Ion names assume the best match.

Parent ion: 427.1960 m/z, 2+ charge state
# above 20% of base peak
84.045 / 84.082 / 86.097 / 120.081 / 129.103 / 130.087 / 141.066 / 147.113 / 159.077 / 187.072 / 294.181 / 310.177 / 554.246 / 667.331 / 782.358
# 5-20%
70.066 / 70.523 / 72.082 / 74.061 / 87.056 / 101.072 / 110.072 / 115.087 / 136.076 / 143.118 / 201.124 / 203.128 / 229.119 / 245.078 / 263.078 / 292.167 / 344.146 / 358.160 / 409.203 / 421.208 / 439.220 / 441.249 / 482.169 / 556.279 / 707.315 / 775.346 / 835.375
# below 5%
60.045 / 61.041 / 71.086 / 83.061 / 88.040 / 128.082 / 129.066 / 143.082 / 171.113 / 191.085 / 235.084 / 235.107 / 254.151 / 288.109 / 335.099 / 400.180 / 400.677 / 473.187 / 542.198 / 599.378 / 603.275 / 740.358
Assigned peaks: imm. E-H2O at 84.045, imm. K-NH3 at 84.082, imm. L/I at 86.097, imm. D at 88.040, y1-H2O at 129.103, y1-NH3 at 130.087, imm. Y at 136.076, y1 at 147.113, a2 at 159.077, b2 at 187.072, DL-CO internal at 201.124, DL internal at 229.119, DE internal at 245.078, y2-H2O at 292.167, y2 at 310.177, DLD internal at 344.146, LDE internal at 358.160, y3-H2O at 421.208, y3 at 439.220, DLDE internal at 473.187, y4 at 554.246, y5 at 667.331, y6 at 782.358
Suggested sequence: ADLDEYK (fairly high)
Error: -10.6 ppm
Bonds covered: 6 of 6
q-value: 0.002

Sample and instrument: The sample under study is from Flavobacterium johnsoniae. Conditions of this sample: strain: CJ1827 (streptomycin-resistant derivative of ATCC 17061); material: cell lysate; medium: Casitone Yeast Extract (CYE); extract: anti-GFP co-immunoprecipitation after DSSO cross-linking. The digesting enzyme was trypsin. MS instrument: Q Exactive Plus. Charge deconvolution was applied to those fragments whose charge was readable.